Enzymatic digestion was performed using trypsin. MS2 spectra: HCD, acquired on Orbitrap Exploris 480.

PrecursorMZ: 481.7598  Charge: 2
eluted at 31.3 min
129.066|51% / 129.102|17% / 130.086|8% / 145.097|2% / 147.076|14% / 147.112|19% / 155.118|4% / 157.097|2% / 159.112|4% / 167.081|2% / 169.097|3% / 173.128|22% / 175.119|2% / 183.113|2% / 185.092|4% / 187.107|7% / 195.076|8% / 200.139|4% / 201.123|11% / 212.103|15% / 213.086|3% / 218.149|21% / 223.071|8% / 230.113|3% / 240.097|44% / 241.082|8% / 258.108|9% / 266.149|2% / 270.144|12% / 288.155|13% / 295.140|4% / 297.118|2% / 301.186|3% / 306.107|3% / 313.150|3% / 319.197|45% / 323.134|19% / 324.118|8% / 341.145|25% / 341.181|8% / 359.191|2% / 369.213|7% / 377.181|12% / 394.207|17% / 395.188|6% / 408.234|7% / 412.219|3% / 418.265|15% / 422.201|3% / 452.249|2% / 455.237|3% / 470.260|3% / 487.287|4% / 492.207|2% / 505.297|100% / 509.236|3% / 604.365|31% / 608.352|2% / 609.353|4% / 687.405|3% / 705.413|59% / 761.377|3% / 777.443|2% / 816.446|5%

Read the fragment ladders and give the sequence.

Precursor at m/z 481.7598 and 2+, hence neutral mass 961.505 Da.

y series, reading in from the C-terminus, initial value water plus a proton (19.018):
y1 147.112: +128.094 = K
y2 218.149: +71.037 = A
y3 319.197: +101.048 = T
y4 418.265: +99.068 = V
y5 505.297: +87.032 = S
y6 604.365: +99.068 = V
y7 705.413: +101.048 = T
The last y ion falls 257.10 short of MH+, which corresponds to a gap that fits A + W, or C(+57.02) + P, or E + Q (order open)

Together the steps give [gap 257.10]TVSVTAK, with each open stretch written as its mass.

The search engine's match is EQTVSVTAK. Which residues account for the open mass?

257.10: EQ, 257.101 by calculation
Whole peptide: calculated 961.508 Da, measured 961.505.

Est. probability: 99%
Fragment annotation: 147.112 [y1]; 218.149 [y2]; 319.197 [y3]; 418.265 [y4]; 505.297 [y5]; 604.365 [y6]; 705.413 [y7]; 258.108 [b2]; 129.102 [y1-H2O]; 130.086 [y1-NH3]; 200.139 [y2-H2O]; 201.123 [y2-NH3]; 301.186 [y3-H2O]; 487.287 [y5-H2O]; 687.405 [y7-H2O]; 816.446 [y8-NH3]; 408.234 [y8-H2O++]; 240.097 [b2-H2O]; 241.082 [b2-NH3]; 341.145 [b3-H2O]; 230.113 [a2]; 159.112 [internal VS-CO]; 169.097 [internal VS-H2O]; 187.107 [internal VS]; 270.144 [internal TVS-H2O]; 288.155 [internal TVS]; 359.191 [internal SVTA]